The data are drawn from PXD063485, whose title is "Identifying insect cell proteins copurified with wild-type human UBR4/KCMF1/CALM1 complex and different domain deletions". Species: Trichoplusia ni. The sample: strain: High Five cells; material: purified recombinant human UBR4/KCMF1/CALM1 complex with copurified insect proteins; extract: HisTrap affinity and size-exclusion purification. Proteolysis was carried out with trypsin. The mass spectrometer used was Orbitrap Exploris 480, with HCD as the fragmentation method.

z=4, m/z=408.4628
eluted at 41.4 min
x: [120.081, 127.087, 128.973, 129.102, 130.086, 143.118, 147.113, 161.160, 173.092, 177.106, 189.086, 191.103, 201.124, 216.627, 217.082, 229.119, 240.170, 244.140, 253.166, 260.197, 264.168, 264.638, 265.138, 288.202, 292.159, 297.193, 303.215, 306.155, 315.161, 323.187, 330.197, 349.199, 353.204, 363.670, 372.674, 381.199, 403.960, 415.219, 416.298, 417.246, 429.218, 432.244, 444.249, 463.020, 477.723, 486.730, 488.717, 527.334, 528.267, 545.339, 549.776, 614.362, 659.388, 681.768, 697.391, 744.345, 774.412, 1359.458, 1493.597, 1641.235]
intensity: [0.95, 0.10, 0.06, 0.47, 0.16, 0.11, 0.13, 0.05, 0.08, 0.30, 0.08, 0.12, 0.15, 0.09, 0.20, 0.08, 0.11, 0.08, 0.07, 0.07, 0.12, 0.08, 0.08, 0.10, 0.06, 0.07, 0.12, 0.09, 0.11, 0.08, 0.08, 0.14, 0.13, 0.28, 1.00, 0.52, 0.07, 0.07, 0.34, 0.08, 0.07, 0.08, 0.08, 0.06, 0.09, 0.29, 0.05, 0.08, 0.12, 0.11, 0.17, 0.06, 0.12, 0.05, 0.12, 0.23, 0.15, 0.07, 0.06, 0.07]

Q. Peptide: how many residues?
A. Peptide length = 13 residues.

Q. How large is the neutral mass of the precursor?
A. 1629.822 Da = 4 × (m/z − 1.00728).

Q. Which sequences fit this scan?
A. RSHFTDLDNEIRK, probability 99%

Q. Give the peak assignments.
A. 120.081 is immonium F; 129.102 is y1-H2O; 130.086 is y1-NH3; 147.113 is y1; 189.086 is TD-CO internal; 191.103 is b3²⁺; 201.124 is DL-CO internal; 217.082 is TD internal; 229.119 is DL internal; 244.140 is b2; 264.168 is y4-H2O²⁺; 264.638 is b4²⁺; 303.215 is y2; 306.155 is b5-H2O²⁺; 315.161 is b5²⁺; 330.197 is y5²⁺; 353.204 is a3; 363.670 is b6-H2O²⁺; 372.674 is b6²⁺; 381.199 is b3; 403.960 is parent-H2O⁴⁺; 416.298 is y3; 429.218 is b7²⁺; 444.249 is y7²⁺; 477.723 is b8-H2O²⁺; 486.730 is b8²⁺; 527.334 is y4-H2O; 528.267 is b4; 545.339 is y4; 659.388 is y5; 744.345 is b6; 774.412 is y6